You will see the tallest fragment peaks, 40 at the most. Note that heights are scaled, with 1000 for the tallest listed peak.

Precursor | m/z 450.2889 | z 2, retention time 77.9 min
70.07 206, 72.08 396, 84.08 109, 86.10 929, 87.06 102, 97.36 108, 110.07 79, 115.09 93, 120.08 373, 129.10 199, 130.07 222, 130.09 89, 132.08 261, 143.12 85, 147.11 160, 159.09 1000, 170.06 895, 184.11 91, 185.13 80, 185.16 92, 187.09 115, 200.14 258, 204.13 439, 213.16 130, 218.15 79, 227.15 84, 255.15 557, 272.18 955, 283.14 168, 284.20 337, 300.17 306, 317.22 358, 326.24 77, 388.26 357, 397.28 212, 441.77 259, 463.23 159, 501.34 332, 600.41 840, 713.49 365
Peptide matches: {"WLVIALGK": "99%"}
Calculated mass: 898.5640 Da; Error: -0.9 ppm; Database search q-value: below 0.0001; Source protein: Hydroxypyruvate reductase (Pden_2195, A1B443); Protein positions: 42-49; Protein's organism: Paracoccus denitrificans
Identified fragments: 147.11: y1, 204.13: y2, 317.22: y3, 388.26: y4, 501.34: y5, 600.41: y6, 713.49: y7, 300.17: b2, 129.10: y1-H2O, 130.09: y1-NH3, 272.18: a2, 441.77: precursor-NH3^2, 185.13: internal IA, 185.16: internal LV-CO, 213.16: internal LV, 284.20: internal VIA, 326.24: internal LVI, 397.28: internal LVIA, 72.08: Imm-V, 84.08: Imm-K-NH3, 86.10: Imm-L/I, 159.09: Imm-W

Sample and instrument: The sample derives from Paracoccus denitrificans SD1. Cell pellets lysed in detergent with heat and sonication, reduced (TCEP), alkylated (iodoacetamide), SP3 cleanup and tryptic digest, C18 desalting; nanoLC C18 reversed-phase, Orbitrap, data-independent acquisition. Sample details: material: cells. The digestion used trypsin. The spectra come from Orbitrap Exploris 480, and fragmentation was by HCD.